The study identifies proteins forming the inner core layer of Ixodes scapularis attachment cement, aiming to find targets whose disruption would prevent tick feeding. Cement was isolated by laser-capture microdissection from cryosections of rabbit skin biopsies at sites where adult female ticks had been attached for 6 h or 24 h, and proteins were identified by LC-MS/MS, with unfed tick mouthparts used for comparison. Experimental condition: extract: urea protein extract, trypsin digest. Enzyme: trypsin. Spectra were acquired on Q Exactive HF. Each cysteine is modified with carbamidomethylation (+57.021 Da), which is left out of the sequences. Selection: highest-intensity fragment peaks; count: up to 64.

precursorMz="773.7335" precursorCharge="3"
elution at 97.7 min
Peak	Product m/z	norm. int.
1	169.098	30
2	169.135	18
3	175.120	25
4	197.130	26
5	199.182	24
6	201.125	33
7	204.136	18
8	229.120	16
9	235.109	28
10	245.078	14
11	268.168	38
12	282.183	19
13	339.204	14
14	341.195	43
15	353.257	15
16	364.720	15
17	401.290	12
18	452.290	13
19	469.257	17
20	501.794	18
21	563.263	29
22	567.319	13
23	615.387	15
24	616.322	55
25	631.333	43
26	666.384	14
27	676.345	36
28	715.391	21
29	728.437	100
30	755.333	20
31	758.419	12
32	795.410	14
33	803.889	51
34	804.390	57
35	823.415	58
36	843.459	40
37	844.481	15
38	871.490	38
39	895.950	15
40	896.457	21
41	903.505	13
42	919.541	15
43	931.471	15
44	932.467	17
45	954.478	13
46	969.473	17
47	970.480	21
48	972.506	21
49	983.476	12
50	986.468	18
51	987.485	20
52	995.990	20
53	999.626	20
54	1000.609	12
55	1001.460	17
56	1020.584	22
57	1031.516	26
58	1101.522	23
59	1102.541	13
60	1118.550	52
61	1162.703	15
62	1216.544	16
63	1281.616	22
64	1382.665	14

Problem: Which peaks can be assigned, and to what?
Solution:
204.136: y2
341.195: y3
469.257: y4
616.322: y5
715.391: y6
871.490: y8
1031.516: y9
1118.550: y10
1281.616: y11
1382.665: y12
197.130: b2
268.168: b3
666.384: b7
1101.522: y10-NH3
932.467: y17-H2O^2
919.541: b10-H2O
1020.584: b11-H2O
169.135: a2
282.183: int. PAI
339.204: int. PAIG
452.290: int. PAIGI
567.319: int. PAIGID

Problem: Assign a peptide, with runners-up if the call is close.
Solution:
1) VPAIGIDLGTTYSCVGVFQHGK	firm
Likely interfering peptide: NRYELFYDDEEDPTELLR, charge 3, m/z 773.03; its peaks: y1 175.120, y3 401.290, b4 563.263, b5 676.345, y6 728.437, b6 823.415, y7 843.459, y8 972.506, b9 1216.544